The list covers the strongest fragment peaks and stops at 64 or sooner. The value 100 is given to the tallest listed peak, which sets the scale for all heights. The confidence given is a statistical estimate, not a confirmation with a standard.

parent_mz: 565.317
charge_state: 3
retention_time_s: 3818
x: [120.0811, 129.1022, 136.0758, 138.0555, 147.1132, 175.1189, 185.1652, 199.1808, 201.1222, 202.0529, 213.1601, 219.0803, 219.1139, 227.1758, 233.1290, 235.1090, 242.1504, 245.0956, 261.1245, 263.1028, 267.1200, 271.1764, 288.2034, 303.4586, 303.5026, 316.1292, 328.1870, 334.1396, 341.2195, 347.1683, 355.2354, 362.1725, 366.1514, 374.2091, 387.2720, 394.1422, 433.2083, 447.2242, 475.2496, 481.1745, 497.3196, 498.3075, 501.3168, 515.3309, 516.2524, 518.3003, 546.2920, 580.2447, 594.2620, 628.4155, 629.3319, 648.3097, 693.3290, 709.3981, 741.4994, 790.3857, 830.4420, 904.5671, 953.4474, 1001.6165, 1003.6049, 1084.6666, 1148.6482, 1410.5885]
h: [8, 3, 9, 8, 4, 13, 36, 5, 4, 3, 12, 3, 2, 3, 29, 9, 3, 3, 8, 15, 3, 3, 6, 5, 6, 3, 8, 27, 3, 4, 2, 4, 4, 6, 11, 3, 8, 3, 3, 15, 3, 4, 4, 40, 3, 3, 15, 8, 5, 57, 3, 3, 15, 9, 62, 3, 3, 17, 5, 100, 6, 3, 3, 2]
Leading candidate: IVDFAM[Oxidation]PYLIQVLR, probability 99%
Modifications: oxidation on M6 | Elemental formula: C80H128N18O20S | Theoretical neutral mass: 1692.9273 Da | Matched intensity: 87% | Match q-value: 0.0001 | Species: Drosophila melanogaster | Order not fixed by the main ion series: I1-V2, F4-A5
Explained peaks: 120.08 [Imm-F], 136.08 [Imm-Y], 175.12 [y1], 185.17 [a2], 199.18 [internal-LI-28], 213.16 [b2], 219.08 [internal-AM[Oxidation]], 219.11 [internal-FA], 227.18 [internal-LI], 233.13 [internal-PY-28], 235.11 [internal-DF-28], 242.15 [internal-IQ], 245.10 [internal-M[Oxidation]P], 261.12 [internal-PY], 263.10 [internal-DF], 271.18 [y2-17], 288.20 [y2], 328.19 [b3], 334.14 [internal-DFA], 341.22 [internal-IQV], 355.24 [internal-LIQ], 362.17 [internal-VDF], 366.15 [internal-FAM[Oxidation]], 374.21 [internal-PYL], 387.27 [y3], 433.21 [internal-VDFA], 481.17 [internal-DFAM[Oxidation]], 497.32 [y4-18], 498.31 [y4-17], 501.32 [y8(2+)], 515.33 [y4], 518.30 [a5], 546.29 [b5], 628.42 [y5], 629.33 [b6-64], 693.33 [b6], 741.50 [y6], 790.39 [b7], 904.57 [y7], 953.45 [b8], 1001.62 [y8], 1148.65 [y9]

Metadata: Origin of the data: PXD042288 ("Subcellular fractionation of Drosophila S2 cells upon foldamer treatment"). The material is from Drosophila melanogaster. Conditions of this sample: material: cultured cells; medium: Schneider's Drosophila medium; time: 48 h. Digest: trypsin. Acquired on Q Exactive HF with HCD.